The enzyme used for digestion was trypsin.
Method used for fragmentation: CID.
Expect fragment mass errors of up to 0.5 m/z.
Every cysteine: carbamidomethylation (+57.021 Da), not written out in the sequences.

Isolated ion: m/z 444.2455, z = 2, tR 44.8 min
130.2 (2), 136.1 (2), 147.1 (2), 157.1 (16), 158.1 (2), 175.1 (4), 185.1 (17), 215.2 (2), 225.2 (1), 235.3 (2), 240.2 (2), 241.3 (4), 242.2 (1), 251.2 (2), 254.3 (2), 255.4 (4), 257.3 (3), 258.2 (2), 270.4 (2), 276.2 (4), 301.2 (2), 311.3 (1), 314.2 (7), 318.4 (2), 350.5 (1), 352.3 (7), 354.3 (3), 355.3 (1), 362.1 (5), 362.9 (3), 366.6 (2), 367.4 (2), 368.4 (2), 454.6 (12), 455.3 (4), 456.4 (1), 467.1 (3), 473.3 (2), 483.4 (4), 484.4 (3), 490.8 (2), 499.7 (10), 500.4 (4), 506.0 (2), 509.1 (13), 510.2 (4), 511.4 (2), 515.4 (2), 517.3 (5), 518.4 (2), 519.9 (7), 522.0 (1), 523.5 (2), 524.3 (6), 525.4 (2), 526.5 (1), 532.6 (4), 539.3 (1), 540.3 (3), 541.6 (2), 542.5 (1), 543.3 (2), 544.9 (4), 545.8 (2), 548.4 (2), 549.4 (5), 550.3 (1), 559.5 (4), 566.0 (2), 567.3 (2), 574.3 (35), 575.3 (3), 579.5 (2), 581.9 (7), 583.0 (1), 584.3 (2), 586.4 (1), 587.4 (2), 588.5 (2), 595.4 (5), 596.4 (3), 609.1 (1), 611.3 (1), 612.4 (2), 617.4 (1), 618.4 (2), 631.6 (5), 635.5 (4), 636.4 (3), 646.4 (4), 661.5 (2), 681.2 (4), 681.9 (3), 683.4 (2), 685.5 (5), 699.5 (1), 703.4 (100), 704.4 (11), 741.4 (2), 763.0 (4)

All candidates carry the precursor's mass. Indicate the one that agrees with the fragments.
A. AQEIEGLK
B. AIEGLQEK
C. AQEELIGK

AIEGLQEK, choice B. Matching the b and y ions to the spectrum gives 3 for A, 11 for B and 4 for C.

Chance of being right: 0.99
Peaks accounted for: 703.4: y6, 574.3: y5, 185.1: b2, 157.1: a2, 704.4: y6 isotope, 314.2: b3, 517.3: y4, 685.5: y6-H2O, 595.4: b6-NH3, 276.2: y2, 575.3: y5 isotope, 147.1: y1, 518.4: y4 isotope